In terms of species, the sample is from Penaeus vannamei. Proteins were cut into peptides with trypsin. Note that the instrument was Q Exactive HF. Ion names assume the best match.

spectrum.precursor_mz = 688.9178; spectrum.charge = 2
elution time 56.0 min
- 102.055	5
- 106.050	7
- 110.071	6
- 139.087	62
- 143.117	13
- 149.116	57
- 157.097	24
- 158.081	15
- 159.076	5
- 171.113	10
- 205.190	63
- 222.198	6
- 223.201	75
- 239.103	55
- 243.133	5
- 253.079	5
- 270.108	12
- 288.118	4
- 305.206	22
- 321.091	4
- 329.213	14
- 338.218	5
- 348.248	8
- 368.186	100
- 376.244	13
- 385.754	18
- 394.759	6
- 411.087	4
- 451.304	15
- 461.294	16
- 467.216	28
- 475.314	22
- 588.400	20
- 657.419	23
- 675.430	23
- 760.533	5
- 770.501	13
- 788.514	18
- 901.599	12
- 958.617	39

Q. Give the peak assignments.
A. 102.055 = imm. E, 106.050 = y(1), 159.076 = y(2)-18, 288.118 = y(3)-18, 348.248 = a(1), 376.244 = b(1), 475.314 = b(2), 588.400 = b(3), 657.419 = b(4)-18, 675.430 = b(4), 770.501 = b(5)-18, 788.514 = b(5), 901.599 = b(6), 958.617 = b(7)

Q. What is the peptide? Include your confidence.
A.
* [iTRAQ8plex]-AVISILGIEAS - confident, 99%

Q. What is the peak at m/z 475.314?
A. mz=475.314; ion=b(2); description=the first 2 residues (AV), charge 1+

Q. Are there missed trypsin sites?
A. No.

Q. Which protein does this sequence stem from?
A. Xanthine dehydrogenase (C7M84_013571, A0A3R7NW33), residues 516 to 526.